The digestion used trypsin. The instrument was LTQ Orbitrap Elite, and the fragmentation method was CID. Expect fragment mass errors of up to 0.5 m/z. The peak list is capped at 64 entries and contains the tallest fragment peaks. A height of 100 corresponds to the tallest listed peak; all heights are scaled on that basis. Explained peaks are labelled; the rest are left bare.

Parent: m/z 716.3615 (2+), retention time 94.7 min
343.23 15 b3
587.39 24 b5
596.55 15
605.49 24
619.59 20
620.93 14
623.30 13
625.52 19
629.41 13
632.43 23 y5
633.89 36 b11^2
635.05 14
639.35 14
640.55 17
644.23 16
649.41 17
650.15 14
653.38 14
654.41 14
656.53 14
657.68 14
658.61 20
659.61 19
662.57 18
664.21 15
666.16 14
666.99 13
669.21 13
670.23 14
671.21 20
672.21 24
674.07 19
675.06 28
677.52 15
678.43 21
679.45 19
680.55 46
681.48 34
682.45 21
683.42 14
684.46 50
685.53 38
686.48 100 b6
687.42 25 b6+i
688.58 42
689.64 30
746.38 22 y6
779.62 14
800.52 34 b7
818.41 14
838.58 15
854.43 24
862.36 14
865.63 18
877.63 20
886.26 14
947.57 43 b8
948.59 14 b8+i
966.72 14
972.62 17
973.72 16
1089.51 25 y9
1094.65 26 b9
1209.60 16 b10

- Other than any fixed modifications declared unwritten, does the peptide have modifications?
  No modification to report.

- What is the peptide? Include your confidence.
  SRVPFVNFFDGF
Confidence in the match: fairly high, 90%

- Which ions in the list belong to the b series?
  b3, b5, b6, b7, b8, b9, b10 and b11.